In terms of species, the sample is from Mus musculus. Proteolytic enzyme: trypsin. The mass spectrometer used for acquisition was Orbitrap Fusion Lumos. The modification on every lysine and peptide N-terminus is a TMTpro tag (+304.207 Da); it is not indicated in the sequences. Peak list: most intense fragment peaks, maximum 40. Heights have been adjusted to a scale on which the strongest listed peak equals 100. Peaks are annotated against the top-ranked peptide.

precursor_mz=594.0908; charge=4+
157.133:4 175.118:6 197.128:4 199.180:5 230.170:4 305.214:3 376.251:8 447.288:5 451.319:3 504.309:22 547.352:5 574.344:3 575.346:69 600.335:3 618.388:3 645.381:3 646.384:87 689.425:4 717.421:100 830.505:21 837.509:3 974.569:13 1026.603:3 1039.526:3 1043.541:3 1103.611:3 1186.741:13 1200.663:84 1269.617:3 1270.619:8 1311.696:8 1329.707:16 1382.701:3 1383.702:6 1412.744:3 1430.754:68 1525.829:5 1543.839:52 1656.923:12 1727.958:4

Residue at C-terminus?
R = arginine.

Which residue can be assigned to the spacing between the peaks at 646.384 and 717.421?
The gap equals 71.037 and corresponds to alanine (A), which has a residue mass of 71.037.

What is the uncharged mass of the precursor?
(m/z − 1.00728) × 4 = 2372.334 Da.

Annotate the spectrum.
- 175.118: y1
- 305.214: whole tag
- 376.251: b1
- 447.288: b2
- 504.309: b3
- 547.352: a4
- 575.346: b4
- 600.335: y13(3+)
- 618.388: a5
- 646.384: b5
- 689.425: a6
- 717.421: b6
- 830.505: b7
- 837.509: y4
- 974.569: y5
- 1103.611: y6
- 1200.663: y7
- 1311.696: y8-H2O
- 1329.707: y8
- 1412.744: y9-H2O
- 1430.754: y9
- 1525.829: y10-H2O
- 1543.839: y10
- 1656.923: y11
- 1727.958: y12

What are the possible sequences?
#1 AAGAAAIITEPEHTKER - confident

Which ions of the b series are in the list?
b1, b2, b3, b4, b5, b6 and b7.

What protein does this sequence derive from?
Protein RCC2 (Rcc2, Q8BK67), residues 76 to 92.

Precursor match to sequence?
We calculate m/z 594.0900, so the error is +1.3 ppm.

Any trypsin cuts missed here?
1; cleavage was missed after K15.